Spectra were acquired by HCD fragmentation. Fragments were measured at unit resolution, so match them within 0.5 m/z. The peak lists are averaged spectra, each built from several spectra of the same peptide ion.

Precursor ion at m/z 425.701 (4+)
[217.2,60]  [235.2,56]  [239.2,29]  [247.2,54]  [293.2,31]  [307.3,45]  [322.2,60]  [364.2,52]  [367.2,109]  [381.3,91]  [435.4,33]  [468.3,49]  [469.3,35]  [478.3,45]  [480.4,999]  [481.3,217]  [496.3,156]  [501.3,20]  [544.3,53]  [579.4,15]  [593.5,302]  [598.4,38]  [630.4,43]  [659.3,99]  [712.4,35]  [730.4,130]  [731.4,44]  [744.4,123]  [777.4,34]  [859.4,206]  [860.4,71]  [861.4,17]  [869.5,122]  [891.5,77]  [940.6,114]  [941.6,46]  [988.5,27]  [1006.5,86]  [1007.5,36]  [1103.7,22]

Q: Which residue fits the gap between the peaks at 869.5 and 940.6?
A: The distance between the peaks is 71.1, which fits the residue mass of alanine (A), 71.0.

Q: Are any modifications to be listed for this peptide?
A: None to report.

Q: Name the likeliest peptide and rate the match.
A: {"TDGGHEYAEFLHAPR": "confident, 99%"}

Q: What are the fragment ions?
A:
217.2 → b2
435.4 → y7^2
468.3 → b5
480.4 → y4
481.3 → y4 13C
593.5 → y5
869.5 → y7
940.6 → y8
941.6 → y8 13C
1103.7 → y9